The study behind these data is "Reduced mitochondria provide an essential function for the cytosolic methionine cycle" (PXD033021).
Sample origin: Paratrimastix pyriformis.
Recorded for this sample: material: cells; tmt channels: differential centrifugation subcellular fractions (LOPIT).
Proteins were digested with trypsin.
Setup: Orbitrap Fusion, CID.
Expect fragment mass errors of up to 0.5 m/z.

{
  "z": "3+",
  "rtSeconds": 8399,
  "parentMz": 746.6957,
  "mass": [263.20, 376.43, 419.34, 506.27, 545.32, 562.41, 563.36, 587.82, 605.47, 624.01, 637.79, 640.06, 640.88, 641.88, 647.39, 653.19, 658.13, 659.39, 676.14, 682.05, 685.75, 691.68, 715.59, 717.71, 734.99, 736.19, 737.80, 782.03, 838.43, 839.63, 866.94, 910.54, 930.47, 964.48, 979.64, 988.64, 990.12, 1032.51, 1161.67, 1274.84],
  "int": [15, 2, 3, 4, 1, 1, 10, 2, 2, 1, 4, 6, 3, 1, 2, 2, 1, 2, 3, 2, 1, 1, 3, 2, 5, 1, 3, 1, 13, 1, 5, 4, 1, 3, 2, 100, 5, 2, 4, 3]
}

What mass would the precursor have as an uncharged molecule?
Neutral mass = 3 × (m/z − 1.00728) = 2237.065 Da.

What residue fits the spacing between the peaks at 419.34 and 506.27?
Taking the difference yields 86.93, in agreement with serine (S), residue mass 87.03.

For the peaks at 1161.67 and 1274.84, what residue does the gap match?
The residue matching the gap of 113.17 is leucine or isoleucine (L/I), residue mass 113.08.

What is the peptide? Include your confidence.
(tmt)-DWALDESDIC(cam)QLGSRPF, firm, 99%

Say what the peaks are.
263.20 = y2+, 419.34 = y3+, 506.27 = y4+, 563.36 = y5+, 637.79 = b9++, 659.39 = y6-NH3+, 715.59 = b4+, 838.43 = b12++, 866.94 = b13++, 910.54 = b14++, 964.48 = y8+, 979.64 = b15-H2O++, 988.64 = b15++, 1161.67 = b8+, 1274.84 = b9+

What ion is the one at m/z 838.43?
The peak at m/z 838.43 is the ion b12++, which here means the first 12 residues (DWALDESDICQL), charge 2+.

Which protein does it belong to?
Aldose reductase A (PAPYR_6371, A0ABQ8UFD7), residues 673 to 689 (not unique: other genes encoding it, 1).